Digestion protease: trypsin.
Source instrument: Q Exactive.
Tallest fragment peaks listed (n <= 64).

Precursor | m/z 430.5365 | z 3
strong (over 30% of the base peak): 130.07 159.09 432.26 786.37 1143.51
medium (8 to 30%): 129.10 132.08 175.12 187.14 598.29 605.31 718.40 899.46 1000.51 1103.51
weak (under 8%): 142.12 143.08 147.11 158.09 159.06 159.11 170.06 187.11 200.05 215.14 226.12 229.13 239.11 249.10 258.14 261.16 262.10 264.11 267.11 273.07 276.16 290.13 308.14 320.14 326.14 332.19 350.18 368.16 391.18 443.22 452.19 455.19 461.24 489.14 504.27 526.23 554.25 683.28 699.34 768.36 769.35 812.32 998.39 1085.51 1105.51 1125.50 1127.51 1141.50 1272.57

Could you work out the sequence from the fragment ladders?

Precursor neutral mass is 1288.588 Da (m/z 430.5365, charge state 3+).

y series, read from the C-terminus, beginning at water plus a proton (19.018):
y1 147.11: +128.09 = K
y2 261.16: +114.05 = N
y3 332.19: +71.03 = A
y4 461.24: +129.05 = E
y5 598.29: +137.05 = H
y6 699.34: +101.05 = T
y7 786.37: +87.03 = S
y8 899.46: +113.09 = L/I
y9 1000.51: +101.05 = T
y10 1103.51: +103.00 = C
The gap from the last y ion to the whole peptide (MH+) is 186.08, which corresponds to W

The matching sequence is WCTISTHEANK, which has a calculated mass of 1288.587 Da. The masses do not tell L from I, so that choice is not read from the ladders.

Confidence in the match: secure, 99%
Identified fragments: 129.10 (y1-H2O), 147.11 (y1), 159.09 (W immonium), 261.16 (y2), 262.10 (a2), 308.14 (internal STH-H2O), 326.14 (internal STH), 332.19 (y3), 350.18 (y6^2+), 368.16 (internal THE), 443.22 (y4-H2O), 452.19 (internal HEAN), 455.19 (internal STHE), 461.24 (y4), 598.29 (y5), 699.34 (y6), 768.36 (y7-H2O), 769.35 (y7-NH3), 786.37 (y7), 899.46 (y8), 1000.51 (y9), 1085.51 (y10-H2O), 1103.51 (y10)
Probably co-isolated: AALTIDEK, 2+, precursor 430.74. Ions: 143.08 (b2), 276.16 (y2), 391.18 (y3), 504.27 (y4), 605.31 (y5), 718.40 (y6)